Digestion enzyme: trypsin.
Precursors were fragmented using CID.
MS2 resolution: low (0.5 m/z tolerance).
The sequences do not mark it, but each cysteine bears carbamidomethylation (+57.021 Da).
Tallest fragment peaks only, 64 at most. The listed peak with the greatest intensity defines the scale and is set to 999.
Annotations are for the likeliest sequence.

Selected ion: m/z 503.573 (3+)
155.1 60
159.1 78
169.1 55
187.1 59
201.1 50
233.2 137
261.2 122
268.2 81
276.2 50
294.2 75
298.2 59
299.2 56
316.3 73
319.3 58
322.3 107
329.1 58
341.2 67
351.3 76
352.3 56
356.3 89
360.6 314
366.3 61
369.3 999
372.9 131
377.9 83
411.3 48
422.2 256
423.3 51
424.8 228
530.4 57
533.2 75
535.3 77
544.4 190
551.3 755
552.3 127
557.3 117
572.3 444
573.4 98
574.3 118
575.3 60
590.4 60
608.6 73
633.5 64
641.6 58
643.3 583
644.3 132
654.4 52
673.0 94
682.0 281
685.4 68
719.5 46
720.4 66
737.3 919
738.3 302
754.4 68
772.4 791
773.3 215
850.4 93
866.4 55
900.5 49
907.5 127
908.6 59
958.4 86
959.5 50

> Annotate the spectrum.
y5(2+) (369.3) | y5 (737.3) | b8 (772.4) | y4 (551.3) | b7 (643.3) | b6 (572.3) | y5 13C (738.3) | b12(2+) or y12-18(2+) (682.0) | y3 (422.2) | y6-18(2+) (424.8) | b8 13C (773.3) | b10(2+) (544.4) | b7 13C (644.3) | y4 13C (552.3) | b7(2+) (322.3) | b6 13C (573.4) | b12-18(2+) (673.0) | b4 (356.3) | b9 (958.4) | b8-18(2+) (377.9) | imm W (159.1) | y4-18 (533.2) | y2 (294.2) | b8-18 (754.4) | y5-17 (720.4) | y6 (866.4) | b2-17 (169.1) | y3 13C (423.3) | b9 13C (959.5)

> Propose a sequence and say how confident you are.
KGGLTDAEWEQM[+15.9949]K
Match confidence: confident

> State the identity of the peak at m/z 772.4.
Ion b8 is the peak at m/z 772.4: the first 8 residues (KGGLTDAE), charge 1+.

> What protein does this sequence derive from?
HD family phosphohydrolase (AZI87_14175, A0A161PAW6, Bdellovibrio bacteriovorus), residues 196 to 208; the same sequence is also encoded elsewhere (other genes: 3).